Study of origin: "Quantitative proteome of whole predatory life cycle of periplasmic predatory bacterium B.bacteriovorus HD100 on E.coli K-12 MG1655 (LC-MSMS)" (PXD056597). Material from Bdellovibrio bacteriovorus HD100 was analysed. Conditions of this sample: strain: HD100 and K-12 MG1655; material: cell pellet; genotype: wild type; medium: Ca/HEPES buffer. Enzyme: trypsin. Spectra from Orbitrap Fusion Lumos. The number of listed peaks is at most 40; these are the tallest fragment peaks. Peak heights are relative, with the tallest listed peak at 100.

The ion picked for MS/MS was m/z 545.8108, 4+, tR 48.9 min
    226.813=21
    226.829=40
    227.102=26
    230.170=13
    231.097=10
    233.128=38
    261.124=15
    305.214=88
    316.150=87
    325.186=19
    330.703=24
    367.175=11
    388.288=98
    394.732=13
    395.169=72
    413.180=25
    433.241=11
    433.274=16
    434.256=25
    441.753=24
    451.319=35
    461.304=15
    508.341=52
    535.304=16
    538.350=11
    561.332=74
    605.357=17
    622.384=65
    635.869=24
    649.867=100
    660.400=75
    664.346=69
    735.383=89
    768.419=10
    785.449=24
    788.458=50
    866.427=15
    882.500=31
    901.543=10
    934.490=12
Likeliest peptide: [TMTpro]-ETEAMK[TMTpro]PYNGK[TMTpro] - 99%
Modifications: a TMTpro tag on the N-terminus, a TMTpro tag on K6 and a TMTpro tag on K11; Formula: C78[13C]21H161N17[15N]6O28S; Calculated mass: 2179.2129 Da; Bond coverage: 10 of 10; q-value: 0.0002; Protein: Uncharacterized protein (Bd0120, Q6MRG5); Taxon: Bdellovibrio bacteriovorus; Neutral mass: 2179.214 Da; Residues the ladder does not order: none
Peak annotations: 649.867 b6++, 735.383 b4, 305.214 intact tag, 664.346 b3, 622.384 y3, 508.341 y2, 451.319 y1, 882.500 y5, 434.256 b1, 441.753 y5++, 785.449 y4, 605.357 y3-NH3, 535.304 b2, 866.427 b5, 433.241 y5-NH3++, 768.419 y4-NH3